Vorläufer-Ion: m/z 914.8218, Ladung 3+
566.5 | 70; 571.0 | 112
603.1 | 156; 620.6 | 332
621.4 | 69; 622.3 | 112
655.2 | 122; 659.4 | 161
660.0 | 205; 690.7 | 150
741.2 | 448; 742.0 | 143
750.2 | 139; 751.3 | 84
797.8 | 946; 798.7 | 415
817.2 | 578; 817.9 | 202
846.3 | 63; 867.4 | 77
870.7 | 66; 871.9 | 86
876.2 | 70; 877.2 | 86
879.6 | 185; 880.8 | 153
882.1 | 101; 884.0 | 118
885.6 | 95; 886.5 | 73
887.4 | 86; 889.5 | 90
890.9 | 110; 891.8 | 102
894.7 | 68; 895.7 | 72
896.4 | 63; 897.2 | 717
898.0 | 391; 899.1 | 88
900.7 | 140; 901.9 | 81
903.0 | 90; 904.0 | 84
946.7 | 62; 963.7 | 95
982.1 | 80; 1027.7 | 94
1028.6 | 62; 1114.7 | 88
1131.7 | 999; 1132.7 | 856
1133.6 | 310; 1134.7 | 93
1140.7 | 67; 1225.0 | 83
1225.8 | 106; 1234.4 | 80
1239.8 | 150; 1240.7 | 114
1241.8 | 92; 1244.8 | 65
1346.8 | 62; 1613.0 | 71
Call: YLPPETQVVLVSATLPAEVLEMTNK - 90%
Molecular formula: C124H204N28O39S | Precursor mass error: -4.6 ppm | Backbone bonds with an ion: 7 of 24 | Source protein: RNA helicase (CHLRE_03g199647v5, A0A2K3DZM1) | Residues: 195-219 | Species: Chlamydomonas reinhardtii | Residues the ladder does not order: Y1-V9, S12-T14, P16-A17, E18-L20, E21-K25
Annotation: y10^2 566.5 | b11^2 620.6 | y5 622.3 | b12-18^2 655.2 | b13-18^2 690.7 | b14-18^2 741.2 | b14^2 750.2 | b15-18^2 797.8 | b16-18^2 846.3 | b17^2 890.9 | y8 963.7 | b9 1027.7 | b9 M+1 1028.6 | y10 1131.7 | y10 M+1 1132.7 | b10 1140.7 | b11 1239.8 | b11 M+1 1240.7 | y11 1244.8

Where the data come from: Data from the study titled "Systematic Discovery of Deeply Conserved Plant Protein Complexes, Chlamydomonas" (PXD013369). Source organism: Chlamydomonas reinhardtii. Recorded for this sample: run type: fraction series; strain: UTEX 2337 (cell wall-less); material: whole cells; extract: nuclear extract (CelLytic PN kit); method: size exclusion fractionation (BioSep-SEC-s4000), Orbitrap Fusion; fraction: 34. The proteins were cleaved with trypsin. Fragment masses are of low resolution, good to about 0.5 m/z.